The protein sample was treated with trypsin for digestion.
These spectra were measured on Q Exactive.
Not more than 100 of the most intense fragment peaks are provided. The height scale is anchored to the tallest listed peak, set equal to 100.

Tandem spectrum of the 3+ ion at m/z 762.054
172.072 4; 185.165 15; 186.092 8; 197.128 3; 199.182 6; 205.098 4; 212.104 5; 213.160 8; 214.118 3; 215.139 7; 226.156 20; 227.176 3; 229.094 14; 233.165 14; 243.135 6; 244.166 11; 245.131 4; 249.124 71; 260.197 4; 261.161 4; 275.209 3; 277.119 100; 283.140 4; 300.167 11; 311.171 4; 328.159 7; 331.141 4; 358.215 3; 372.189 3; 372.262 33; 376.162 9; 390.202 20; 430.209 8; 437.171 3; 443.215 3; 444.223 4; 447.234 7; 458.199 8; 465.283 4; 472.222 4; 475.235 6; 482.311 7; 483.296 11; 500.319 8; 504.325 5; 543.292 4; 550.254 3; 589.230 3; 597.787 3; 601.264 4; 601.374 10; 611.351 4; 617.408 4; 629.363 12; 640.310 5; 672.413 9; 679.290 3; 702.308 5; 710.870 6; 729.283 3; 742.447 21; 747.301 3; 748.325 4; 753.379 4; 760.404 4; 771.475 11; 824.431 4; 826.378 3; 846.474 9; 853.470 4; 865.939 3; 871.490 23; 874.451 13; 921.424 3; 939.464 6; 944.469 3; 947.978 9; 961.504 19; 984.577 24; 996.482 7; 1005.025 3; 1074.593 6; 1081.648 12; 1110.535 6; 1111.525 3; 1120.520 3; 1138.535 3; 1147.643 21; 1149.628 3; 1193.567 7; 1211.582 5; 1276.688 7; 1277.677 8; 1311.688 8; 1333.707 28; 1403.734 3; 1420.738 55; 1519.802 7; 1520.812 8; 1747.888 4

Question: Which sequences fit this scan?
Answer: FELFGGNVSGEYLELEQPKK - 99%

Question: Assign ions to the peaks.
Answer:
277.119 → b2
249.124 → a2
1420.738 → y12
372.262 → y3
1333.707 → y11
984.577 → y8
871.490 → y7
1147.643 → y9
742.447 → y6
226.156 → PK internal
390.202 → b3
233.165 → LF-CO internal
229.094 → GGN internal
874.451 → y16 2+
629.363 → y5
483.296 → y4-NH3
947.978 → y17 2+
376.162 → FGGN internal
500.319 → y4
1520.812 → y13 13C
215.139 → EL-CO internal
328.159 → GGNV internal
1519.802 → y13
1276.688 → y10
482.311 → y4-H2O
243.135 → EL internal
939.464 → y17-NH3 2+
710.870 → y12 2+
853.470 → y7-H2O
748.325 → b7-NH3
205.098 → FG internal
611.351 → y5-H2O
172.072 → GN internal
1747.888 → y16
261.161 → LF internal
760.404 → y13 2+
275.209 → y2
372.189 → b3-H2O
214.118 → NV internal
865.939 → y16-NH3 2+
Another precursor seems to contribute: LVDDPNVVAPFLPK (2+, m/z 762.43): b2 213.160, y2 244.166, b4 443.215, y5 601.374, y6 672.413, b7 753.379, y7 771.475, y10 1081.648